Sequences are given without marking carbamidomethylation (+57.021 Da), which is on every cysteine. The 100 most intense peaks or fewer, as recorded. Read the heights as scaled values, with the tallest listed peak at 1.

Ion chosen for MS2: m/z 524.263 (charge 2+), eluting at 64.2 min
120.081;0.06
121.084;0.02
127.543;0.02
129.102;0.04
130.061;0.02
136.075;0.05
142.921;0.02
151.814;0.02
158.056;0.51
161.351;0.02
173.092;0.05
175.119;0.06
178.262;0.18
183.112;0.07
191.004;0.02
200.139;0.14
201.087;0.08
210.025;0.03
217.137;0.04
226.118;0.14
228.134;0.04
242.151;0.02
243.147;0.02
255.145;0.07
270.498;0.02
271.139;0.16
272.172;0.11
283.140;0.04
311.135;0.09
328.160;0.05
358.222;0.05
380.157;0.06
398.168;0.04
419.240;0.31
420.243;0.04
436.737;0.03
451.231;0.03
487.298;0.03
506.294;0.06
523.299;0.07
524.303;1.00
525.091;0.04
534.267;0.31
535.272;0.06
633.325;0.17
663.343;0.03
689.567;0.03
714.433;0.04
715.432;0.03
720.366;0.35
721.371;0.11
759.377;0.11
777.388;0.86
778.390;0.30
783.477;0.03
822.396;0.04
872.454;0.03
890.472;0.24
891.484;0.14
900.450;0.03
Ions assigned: 175.12 (y1) | 272.17 (y2) | 419.24 (y3) | 534.27 (y4) | 720.37 (y6) | 777.39 (y7) | 890.47 (y8) | 158.06 (b1) | 271.14 (b2) | 328.16 (b3) | 255.15 (y2-NH3) | 759.38 (y7-H2O) | 872.45 (y8-H2O) | 436.74 (y8-H2O²⁺) | 311.14 (b3-NH3) | 398.17 (b4-NH3) | 130.06 (a1) | 243.15 (a2) | 120.08 (F immonium) | 420.24 (y3+i) | 535.27 (y4+i) | 721.37 (y6+i) | 778.39 (y7+i)
Assignment: [+43.0058]-NLGSVDFPR
Confidence in the match: 0.90
Close rivals: none
Mods: carbamylation on the N-terminus | Molecular formula: C45H70N14O15 | Explained intensity: 57% | Precursor neutral mass: 1046.511 Da | Residues whose order the peaks leave open: S4-V5

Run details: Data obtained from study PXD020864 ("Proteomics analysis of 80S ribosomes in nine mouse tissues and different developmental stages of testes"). Source species: Mus musculus. Experimental condition: material: kidney; time: adult; extract: 80S ribosome (monosome) proteins. Digestion of the proteins employed trypsin. Data were collected with HCD fragmentation on Orbitrap Fusion Lumos.